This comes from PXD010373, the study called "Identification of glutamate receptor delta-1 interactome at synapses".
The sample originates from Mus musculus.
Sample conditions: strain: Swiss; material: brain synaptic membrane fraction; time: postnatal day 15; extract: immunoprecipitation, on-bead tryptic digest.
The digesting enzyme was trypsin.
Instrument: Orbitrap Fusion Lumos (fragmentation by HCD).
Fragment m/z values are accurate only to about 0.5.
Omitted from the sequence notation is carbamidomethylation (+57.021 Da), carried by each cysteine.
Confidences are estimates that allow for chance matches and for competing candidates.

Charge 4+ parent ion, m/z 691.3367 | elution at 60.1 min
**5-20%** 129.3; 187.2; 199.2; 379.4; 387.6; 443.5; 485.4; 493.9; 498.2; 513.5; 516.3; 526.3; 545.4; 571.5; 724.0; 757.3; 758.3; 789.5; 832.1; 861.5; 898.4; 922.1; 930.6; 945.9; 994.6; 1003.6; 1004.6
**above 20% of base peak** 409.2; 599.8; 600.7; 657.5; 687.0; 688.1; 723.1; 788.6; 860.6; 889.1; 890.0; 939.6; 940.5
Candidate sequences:
#1 TPMSVLQQTGGSMMDGPGPRIPDHPR (near certain, 99%)
Formula: C115H188N36O37S3; Theoretical neutral mass: 2761.3098 Da; Precursor error: +2.8 ppm; Matched intensity: 65%; Cleavages seen: 13 of 25; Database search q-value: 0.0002; Taxon: Mus musculus; Neutral mass: 2761.318 Da
Peak assignments: 409.2 -> y3, 571.5 -> y10 2+, 599.8 -> y11 2+, 657.5 -> y12 2+, 723.1 -> y13 2+, 788.6 -> y14 2+, 526.3 -> y14 3+, 832.1 -> y15 2+, 860.6 -> y16 2+, 889.1 -> y17 2+, 939.6 -> y18 2+, 1003.6 -> y19 2+, 199.2 -> b2, 516.3 -> b5, 757.3 -> b7, 379.4 -> b7 2+, 443.5 -> b8 2+, 930.6 -> y18-H2O 2+, 994.6 -> y19-H2O 2+, 498.2 -> b5-H2O, 687.0 -> prec-H2O 4+